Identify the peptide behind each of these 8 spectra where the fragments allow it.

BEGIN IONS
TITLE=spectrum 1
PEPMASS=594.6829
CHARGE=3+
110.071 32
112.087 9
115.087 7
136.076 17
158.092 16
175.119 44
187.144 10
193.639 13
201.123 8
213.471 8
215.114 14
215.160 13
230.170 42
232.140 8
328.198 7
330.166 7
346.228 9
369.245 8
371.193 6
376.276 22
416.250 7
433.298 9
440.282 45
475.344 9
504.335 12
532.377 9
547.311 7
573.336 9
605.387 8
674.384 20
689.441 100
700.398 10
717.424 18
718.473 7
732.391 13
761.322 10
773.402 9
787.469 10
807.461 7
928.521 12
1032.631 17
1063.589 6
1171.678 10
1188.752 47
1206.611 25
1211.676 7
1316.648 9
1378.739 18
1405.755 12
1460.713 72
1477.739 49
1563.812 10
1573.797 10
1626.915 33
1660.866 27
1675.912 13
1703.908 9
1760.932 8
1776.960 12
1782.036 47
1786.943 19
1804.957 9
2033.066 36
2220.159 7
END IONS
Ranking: {"[TMT6plex]-SMVANLLYEK[TMT6plex]R": "55%"}
Peaks accounted for: 1782.036 = p+, 175.119 = y1+, 230.170 = intact tag, 1032.631 = y6-H2O+, 136.076 = Imm-Y, 158.092 = y1-NH3+, 732.391 = b5+, 532.377 = y2+, 112.087 = Imm-R-NH3, 807.461 = y4-NH3+, 547.311 = b3+

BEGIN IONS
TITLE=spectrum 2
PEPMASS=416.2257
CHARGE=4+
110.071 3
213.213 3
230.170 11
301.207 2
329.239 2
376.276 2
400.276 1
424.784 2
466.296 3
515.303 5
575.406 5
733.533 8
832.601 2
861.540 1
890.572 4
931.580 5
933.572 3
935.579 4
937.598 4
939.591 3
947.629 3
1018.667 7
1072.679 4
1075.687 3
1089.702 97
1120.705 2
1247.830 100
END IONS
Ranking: not identified

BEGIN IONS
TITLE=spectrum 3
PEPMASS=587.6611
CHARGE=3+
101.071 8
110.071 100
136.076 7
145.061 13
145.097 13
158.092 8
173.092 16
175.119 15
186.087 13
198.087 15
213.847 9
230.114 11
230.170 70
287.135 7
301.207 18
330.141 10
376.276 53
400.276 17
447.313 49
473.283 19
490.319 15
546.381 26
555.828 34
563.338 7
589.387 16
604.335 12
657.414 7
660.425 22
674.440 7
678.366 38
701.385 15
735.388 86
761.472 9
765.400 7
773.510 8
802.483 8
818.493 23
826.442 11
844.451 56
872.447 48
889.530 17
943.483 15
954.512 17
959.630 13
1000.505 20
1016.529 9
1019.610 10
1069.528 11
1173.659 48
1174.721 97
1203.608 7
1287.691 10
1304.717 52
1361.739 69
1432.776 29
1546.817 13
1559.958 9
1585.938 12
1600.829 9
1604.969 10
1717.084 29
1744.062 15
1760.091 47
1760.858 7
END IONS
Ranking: {"[TMT6plex]-AVYDGHAGSQVAK[TMT6plex]": "99%"}
Peaks accounted for: 110.071 = Imm-H, 735.388 = b5+, 230.170 = intact tag, 844.451 = a6+, 376.276 = y1+, 447.313 = y2+, 872.447 = b6+, 678.366 = b4+, 546.381 = y3+, 818.493 = y6+, 1000.505 = b8+, 301.207 = b1+, 889.530 = y7+, 400.276 = b2+, 943.483 = b7+, 1069.528 = b9-H2O+, 761.472 = y5+, 101.071 = Imm-Q, 136.076 = Imm-Y, 674.440 = y4+, 563.338 = b3+, 657.414 = y4-NH3+

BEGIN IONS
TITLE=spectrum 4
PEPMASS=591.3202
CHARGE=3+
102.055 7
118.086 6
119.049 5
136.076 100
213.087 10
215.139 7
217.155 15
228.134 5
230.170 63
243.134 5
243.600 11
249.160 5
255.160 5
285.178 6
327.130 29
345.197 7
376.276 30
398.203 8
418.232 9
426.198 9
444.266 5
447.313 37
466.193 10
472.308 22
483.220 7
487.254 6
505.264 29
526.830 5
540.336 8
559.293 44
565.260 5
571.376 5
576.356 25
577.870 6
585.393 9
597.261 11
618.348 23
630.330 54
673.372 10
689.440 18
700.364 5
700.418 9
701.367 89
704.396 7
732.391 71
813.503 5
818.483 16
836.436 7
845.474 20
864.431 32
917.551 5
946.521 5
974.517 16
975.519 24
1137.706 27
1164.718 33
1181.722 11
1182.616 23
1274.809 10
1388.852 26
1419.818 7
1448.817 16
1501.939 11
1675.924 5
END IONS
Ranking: {"[TMT6plex]-GMSLNLEPDNVGVVV": "99%"}
Peaks accounted for: 732.391 = b5+, 230.170 = intact tag, 505.264 = b3+, 618.348 = b4+, 472.308 = y5+, 845.474 = b6+, 974.517 = b7+, 217.155 = y2+, 418.232 = b2+, 102.055 = Imm-E, 704.396 = a5+, 118.086 = y1+, 487.254 = b3-H2O+, 946.521 = a7+

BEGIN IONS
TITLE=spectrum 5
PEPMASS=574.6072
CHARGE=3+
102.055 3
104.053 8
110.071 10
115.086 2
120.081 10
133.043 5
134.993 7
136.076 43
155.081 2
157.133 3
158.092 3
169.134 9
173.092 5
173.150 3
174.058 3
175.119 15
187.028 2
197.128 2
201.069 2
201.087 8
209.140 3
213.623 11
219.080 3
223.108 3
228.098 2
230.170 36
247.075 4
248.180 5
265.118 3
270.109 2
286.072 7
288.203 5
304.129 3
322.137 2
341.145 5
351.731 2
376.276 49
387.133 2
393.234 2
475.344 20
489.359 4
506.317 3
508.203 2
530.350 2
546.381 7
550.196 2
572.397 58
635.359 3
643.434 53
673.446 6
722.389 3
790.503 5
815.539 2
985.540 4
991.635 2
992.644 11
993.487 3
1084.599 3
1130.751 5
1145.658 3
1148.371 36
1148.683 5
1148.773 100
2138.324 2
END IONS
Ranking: {"MDGTYAC[Carbamidomethyl]SYTPVK[TMT6plex]": "90%"}
Peaks accounted for: 572.397 = y3+, 376.276 = y1+, 136.076 = Imm-Y, 230.170 = intact tag, 475.344 = y2+, 104.053 = Imm-M, 673.446 = y4+, 133.043 = Imm-C(cam), 247.075 = b2+, 219.080 = a2+, 387.133 = b4-H2O+, 550.196 = b5-H2O+

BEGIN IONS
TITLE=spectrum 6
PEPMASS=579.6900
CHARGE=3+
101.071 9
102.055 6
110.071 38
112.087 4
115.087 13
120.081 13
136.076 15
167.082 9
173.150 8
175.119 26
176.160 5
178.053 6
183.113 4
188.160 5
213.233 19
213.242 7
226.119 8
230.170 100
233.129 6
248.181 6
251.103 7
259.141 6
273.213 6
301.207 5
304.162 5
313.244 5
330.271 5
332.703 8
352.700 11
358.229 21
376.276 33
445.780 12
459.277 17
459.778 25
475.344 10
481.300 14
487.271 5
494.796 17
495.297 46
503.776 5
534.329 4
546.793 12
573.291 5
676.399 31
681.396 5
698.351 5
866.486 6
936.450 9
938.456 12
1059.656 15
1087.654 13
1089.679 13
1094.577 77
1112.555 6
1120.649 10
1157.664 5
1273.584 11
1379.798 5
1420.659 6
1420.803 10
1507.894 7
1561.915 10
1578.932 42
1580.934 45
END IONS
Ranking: {"[TMT6plex]-ATMK[TMT6plex]TELQK[TMT6plex]": "35%"}
Peaks accounted for: 230.170 = intact tag, 376.276 = y1+, 445.780 = b4++, 1120.649 = b6+, 101.071 = Imm-Q, 102.055 = Imm-E, 273.213 = a1+, 301.207 = b1+, 681.396 = b8++

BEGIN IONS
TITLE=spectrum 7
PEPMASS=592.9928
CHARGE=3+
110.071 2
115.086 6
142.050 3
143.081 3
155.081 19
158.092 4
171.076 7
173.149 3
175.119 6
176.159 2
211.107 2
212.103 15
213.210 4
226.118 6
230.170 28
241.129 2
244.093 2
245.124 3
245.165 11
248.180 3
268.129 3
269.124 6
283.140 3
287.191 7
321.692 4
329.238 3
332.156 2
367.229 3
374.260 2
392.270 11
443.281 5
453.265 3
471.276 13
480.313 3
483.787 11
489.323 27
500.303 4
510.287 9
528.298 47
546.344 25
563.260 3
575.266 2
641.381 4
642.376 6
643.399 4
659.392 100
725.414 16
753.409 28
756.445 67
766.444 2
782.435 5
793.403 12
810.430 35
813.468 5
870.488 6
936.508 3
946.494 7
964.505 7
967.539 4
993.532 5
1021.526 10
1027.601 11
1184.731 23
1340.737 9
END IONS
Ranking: {"[TMT6plex]-GPSGPQGPGGPP[Oxidation]GP[Oxidation]K[TMT6plex]": "75%"}
Peaks accounted for: 659.392 = y4+, 756.445 = y5+, 528.298 = b4+, 810.430 = b7+, 753.409 = b6+, 230.170 = intact tag, 489.323 = y2+, 546.344 = y3+, 155.081 = int GP, 725.414 = a6+, 212.103 = int GPG, 471.276 = b3+, 793.403 = b7-NH3+, 245.165 = y2++, 1021.526 = b10+, 510.287 = b4-H2O+, 964.505 = b9+, 287.191 = b1+, 171.076 = int P[Oxidation]G, 946.494 = b9-H2O+, 226.118 = int PQ, 870.488 = y7+, 269.124 = int GPGG, 443.281 = a3+, 993.532 = a10+, 813.468 = y6+, 782.435 = a7+, 500.303 = a4+, 967.539 = y8+, 641.381 = y4-H2O+, 268.129 = int GPP[Oxidation], 143.081 = int P[Oxidation]G-CO, 453.265 = b3-H2O+, 936.508 = a9+, 283.140 = int GPQ, 211.107 = int PP[Oxidation]

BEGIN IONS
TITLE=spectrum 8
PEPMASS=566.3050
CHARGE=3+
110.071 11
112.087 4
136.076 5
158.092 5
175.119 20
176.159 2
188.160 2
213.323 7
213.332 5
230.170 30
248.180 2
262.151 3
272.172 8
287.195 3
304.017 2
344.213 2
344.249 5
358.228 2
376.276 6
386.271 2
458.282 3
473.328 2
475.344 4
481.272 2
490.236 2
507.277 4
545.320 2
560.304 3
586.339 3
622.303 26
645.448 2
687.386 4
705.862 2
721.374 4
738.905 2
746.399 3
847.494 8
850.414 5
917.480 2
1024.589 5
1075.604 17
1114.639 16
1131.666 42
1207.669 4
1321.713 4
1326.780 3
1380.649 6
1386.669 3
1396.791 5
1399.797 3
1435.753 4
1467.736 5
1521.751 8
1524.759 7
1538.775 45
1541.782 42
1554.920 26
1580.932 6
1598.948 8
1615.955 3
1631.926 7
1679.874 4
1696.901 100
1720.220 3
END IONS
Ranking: {"[TMT6plex]-GGYDVEK[TMT6plex]NNSR": "99%"}
Peaks accounted for: 1696.901 = p+, 230.170 = intact tag, 622.303 = b4+, 175.119 = y1+, 1075.604 = y7+, 847.494 = y5+, 158.092 = y1-NH3+, 136.076 = Imm-Y, 850.414 = b6+, 1207.669 = b7+, 507.277 = b3+, 1321.713 = b8+, 112.087 = Imm-R-NH3, 1435.753 = b9+, 721.374 = b5+, 560.304 = p-H2O+++, 287.195 = b1+, 262.151 = y2+, 344.213 = b2+, 490.236 = y4+, 705.862 = y10++

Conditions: Species: Homo sapiens. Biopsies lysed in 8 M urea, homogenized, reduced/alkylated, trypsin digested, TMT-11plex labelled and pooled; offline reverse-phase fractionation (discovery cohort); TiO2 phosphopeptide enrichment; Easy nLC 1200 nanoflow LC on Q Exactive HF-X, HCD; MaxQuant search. Peptides were generated by digestion with trypsin. Recorded on Q Exactive HF-X. Multiply charged fragments may be listed at their singly charged m/z, since the data were charge-deconvoluted.